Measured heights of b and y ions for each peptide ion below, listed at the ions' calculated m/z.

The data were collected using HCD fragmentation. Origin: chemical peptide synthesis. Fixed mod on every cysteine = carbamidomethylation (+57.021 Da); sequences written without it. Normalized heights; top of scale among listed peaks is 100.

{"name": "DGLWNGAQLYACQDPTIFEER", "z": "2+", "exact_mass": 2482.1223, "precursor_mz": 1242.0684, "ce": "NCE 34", "peaks": {"175.119": [42, "y1"], "286.140": [15, "b3"], "304.162": [19, "y2"], "433.204": [19, "y3"], "472.219": [8, "b4"], "580.273": [34, "y4"], "891.457": [100, "y7"], "1006.484": [16, "y8"], "1294.573": [18, "y10"], "1365.610": [18, "y11"], "1528.674": [25, "y12"], "1641.758": [13, "y13"]}}

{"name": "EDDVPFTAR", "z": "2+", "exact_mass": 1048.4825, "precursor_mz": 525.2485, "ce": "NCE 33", "peaks": {"175.119": [11, "y1"], "245.077": [2, "b2"], "246.156": [2, "y2"], "296.166": [12, "y5²⁺"], "347.204": [5, "y3"], "360.104": [14, "b3"], "494.272": [8, "y4"], "591.325": [100, "y5"], "690.393": [5, "y6"], "805.420": [7, "y7"], "920.447": [2, "y8"]}}

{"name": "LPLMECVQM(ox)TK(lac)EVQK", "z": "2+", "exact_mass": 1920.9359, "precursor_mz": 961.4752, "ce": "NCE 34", "peaks": {"147.113": [27, "y1"], "211.144": [100, "b2"], "275.171": [21, "y2"], "324.228": [29, "b3"], "374.240": [17, "y3"], "503.282": [17, "y4"], "804.446": [28, "y6"], "951.482": [15, "y7"], "1079.540": [23, "y8"]}}

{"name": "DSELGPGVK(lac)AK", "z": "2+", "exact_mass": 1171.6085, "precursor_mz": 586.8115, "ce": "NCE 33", "peaks": {"147.113": [19, "y1"], "203.066": [18, "b2"], "218.150": [7, "y2"], "332.109": [33, "b3"], "336.208": [12, "y6²⁺"], "364.719": [3, "y7²⁺"], "418.266": [29, "y3"], "421.261": [2, "y8²⁺"], "445.193": [3, "b4"], "502.214": [2, "b5"], "517.334": [5, "y4"], "574.356": [7, "y5"], "671.409": [54, "y6"], "728.430": [100, "y7"], "841.514": [27, "y8"], "970.557": [3, "y9"]}}

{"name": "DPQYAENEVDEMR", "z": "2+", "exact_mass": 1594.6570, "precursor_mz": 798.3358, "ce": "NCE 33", "peaks": {"175.119": [72, "y1"], "213.087": [21, "b2"], "306.159": [16, "y2"], "341.146": [38, "b3"], "435.202": [31, "y3"], "649.297": [20, "y5"], "892.383": [35, "y7"], "1021.425": [42, "y8"], "1092.463": [100, "y9"], "1255.526": [72, "y10"]}}

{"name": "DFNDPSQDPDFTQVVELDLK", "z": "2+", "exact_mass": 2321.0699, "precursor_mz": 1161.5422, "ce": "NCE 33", "peaks": {"147.113": [53, "y1"], "263.103": [53, "b2"], "488.308": [32, "y4"], "617.350": [70, "y5"], "716.419": [54, "y6"], "1403.742": [100, "y12"], "1518.769": [41, "y13"]}}

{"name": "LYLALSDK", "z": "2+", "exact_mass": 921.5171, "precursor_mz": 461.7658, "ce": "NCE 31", "peaks": {"147.113": [18, "y1"], "262.140": [12, "y2"], "267.150": [1, "y5²⁺"], "277.155": [33, "b2"], "323.692": [1, "y6²⁺"], "349.172": [25, "y3"], "390.239": [4, "b3"], "405.224": [1, "y7²⁺"], "462.256": [93, "y4"], "533.293": [26, "y5"], "574.360": [1, "b5"], "646.377": [100, "y6"], "809.440": [21, "y7"]}}

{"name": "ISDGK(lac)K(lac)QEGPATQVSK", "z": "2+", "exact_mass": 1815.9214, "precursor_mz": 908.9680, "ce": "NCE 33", "peaks": {"147.113": [17, "y1"], "201.123": [14, "b2"], "234.145": [65, "y2"], "333.213": [35, "y3"], "373.172": [19, "b4"], "461.272": [27, "y4"], "562.320": [47, "y5"], "573.288": [25, "b5"], "730.409": [53, "y7"], "773.404": [8, "b6"], "787.431": [100, "y8"], "916.473": [50, "y9"], "1030.505": [9, "b8"], "1044.532": [42, "y10"], "1244.648": [66, "y11"]}}

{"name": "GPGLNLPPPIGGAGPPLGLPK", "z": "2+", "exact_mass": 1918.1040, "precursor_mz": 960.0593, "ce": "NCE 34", "peaks": {"147.113": [16, "y1"], "155.081": [7, "b2"], "212.103": [14, "b3"], "244.166": [30, "y2"], "325.187": [7, "b4"], "414.271": [4, "y4"], "439.230": [8, "b5"], "552.314": [20, "b6"], "635.880": [19, "y14²⁺"], "684.406": [25, "y15²⁺"], "721.461": [15, "y7"], "778.482": [11, "y8"], "963.562": [10, "y11"], "1173.699": [25, "y13"], "1270.752": [44, "y14"], "1367.805": [100, "y15"]}}

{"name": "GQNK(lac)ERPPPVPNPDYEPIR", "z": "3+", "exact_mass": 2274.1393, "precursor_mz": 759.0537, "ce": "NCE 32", "peaks": {"175.119": [55, "y1"], "186.087": [22, "b2"], "288.203": [26, "y2"], "385.256": [32, "y3"], "393.199": [1, "b6²⁺"], "445.224": [47, "y7²⁺"], "490.251": [15, "b8²⁺"], "500.246": [27, "b4"], "514.298": [5, "y4"], "538.778": [28, "b9²⁺"], "550.772": [31, "y9²⁺"], "588.312": [18, "b10²⁺"], "629.289": [5, "b5"], "648.833": [1, "y11²⁺"], "677.362": [40, "y5"], "693.860": [1, "b12²⁺"], "697.359": [3, "y12²⁺"], "742.386": [49, "b13²⁺"], "745.886": [6, "y13²⁺"], "785.390": [31, "b6"], "792.389": [5, "y6"], "882.443": [5, "b7"], "889.441": [100, "y7"], "945.953": [5, "b16²⁺"], "988.515": [1, "y16²⁺"], "1003.484": [18, "y8"], "1100.537": [58, "y9"], "1175.617": [37, "b10"], "1296.658": [1, "y11"], "1890.898": [1, "b16"]}}

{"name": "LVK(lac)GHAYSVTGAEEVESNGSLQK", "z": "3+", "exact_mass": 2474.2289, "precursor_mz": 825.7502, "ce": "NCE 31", "peaks": {"147.113": [48, "y1"], "213.160": [24, "b2"], "275.171": [32, "y2"], "367.196": [2, "y7²⁺"], "388.255": [16, "y3"], "413.276": [18, "b3"], "464.748": [8, "b8²⁺"], "470.297": [1, "b4"], "475.287": [17, "y4"], "514.282": [4, "b9²⁺"], "532.309": [40, "y5"], "564.806": [4, "b10²⁺"], "593.317": [31, "b11²⁺"], "607.356": [14, "b5"], "610.294": [1, "y11²⁺"], "628.835": [13, "b12²⁺"], "646.352": [37, "y6"], "678.393": [23, "b6"], "693.357": [12, "b13²⁺"], "733.384": [95, "y7"], "757.878": [30, "b14²⁺"], "817.897": [24, "y16²⁺"], "841.457": [16, "b7"], "862.427": [100, "y8"], "899.429": [5, "y17²⁺"], "928.489": [26, "b8"], "961.495": [56, "y9"], "1000.982": [2, "b19²⁺"], "1003.477": [5, "y19²⁺"], "1027.557": [36, "b9"], "1044.498": [7, "b20²⁺"], "1090.537": [31, "y10"], "1128.605": [11, "b10"], "1185.626": [15, "b11"], "1219.580": [12, "y11"], "1256.663": [23, "b12"], "1347.639": [7, "y13"], "1385.706": [13, "b13"], "1448.686": [6, "y14"], "1514.749": [14, "b14"], "1613.817": [6, "b15"]}}